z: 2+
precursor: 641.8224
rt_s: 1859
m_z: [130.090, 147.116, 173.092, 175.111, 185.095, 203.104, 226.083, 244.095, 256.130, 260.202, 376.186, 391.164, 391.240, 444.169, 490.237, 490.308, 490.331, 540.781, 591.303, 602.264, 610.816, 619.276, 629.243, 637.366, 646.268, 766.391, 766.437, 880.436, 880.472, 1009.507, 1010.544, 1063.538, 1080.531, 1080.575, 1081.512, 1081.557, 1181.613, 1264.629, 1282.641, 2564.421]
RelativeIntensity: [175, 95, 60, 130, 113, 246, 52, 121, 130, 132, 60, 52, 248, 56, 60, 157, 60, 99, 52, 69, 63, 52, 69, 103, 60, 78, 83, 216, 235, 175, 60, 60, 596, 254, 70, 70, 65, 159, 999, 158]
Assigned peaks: 1282.641 -> prec+, 1080.531 -> y9+, 391.240 -> y3+, 203.104 -> b2+, 880.472 -> y7+, 1009.507 -> y8+, 490.308 -> y4+, 260.202 -> y2+, 175.111 -> a2+, 256.130 -> b3-H2O+, 244.095 -> internal EN, 185.095 -> b2-H2O+, 637.366 -> y5+, 540.781 -> y9++, 147.116 -> y1+, 766.437 -> y6+, 629.243 -> b6-NH3+, 1181.613 -> y10+, 646.268 -> b6+, 1063.538 -> y9-NH3+, 173.092 -> internal TA, 376.186 -> internal EFV, 591.303 -> y10++, 226.083 -> internal EN-H2O, 391.164 -> internal NEF
First choice: TTAENEFVMLK (99%)
Molecular formula: C56H91N13O19S
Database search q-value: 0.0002
Observed mass: 1281.630 Da

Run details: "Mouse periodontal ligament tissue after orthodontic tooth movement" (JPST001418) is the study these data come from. The sample was prepared from Mus musculus. The study profiles the extracellular matrix proteome of mouse molar periodontal ligament and how it changes under mechanical loading. Orthodontic tooth movement was induced with a coil spring for 14 days, the contralateral molar served as control, and the mesial (compression) and distal (tension) sides of the ligament were laser-microdissected and analysed separately. Sample details: strain: C57BL/6J; material: periodontal ligament, mesial side (compression); treatment: orthodontic tooth movement (Ni-Ti coil spring, 25 gf); time: 14 days. For digestion, trypsin was used. The mass spectrometer was TripleTOF 5600.